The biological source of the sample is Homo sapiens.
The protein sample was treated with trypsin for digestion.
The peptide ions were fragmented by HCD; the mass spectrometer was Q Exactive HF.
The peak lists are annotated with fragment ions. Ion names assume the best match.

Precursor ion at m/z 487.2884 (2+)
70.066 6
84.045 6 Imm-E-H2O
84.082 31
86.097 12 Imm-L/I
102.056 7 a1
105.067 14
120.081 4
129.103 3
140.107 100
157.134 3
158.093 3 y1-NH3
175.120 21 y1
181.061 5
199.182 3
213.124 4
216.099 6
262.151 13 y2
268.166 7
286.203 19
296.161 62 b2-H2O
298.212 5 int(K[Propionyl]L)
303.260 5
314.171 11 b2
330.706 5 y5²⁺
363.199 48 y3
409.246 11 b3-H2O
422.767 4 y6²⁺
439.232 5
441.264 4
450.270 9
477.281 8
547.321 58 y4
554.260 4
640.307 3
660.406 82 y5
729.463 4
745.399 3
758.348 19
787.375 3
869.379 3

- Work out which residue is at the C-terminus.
  R, arginine.

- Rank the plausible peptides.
  1. EK[Propionyl]LK[Propionyl]TSR 90%

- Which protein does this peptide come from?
  Caveolae-associated protein 1 (CAVIN1, Q6NZI2), residues 288 to 294; number of other genes with the same peptide: 1.

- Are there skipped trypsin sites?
  Zero missed sites.

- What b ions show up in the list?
  b2.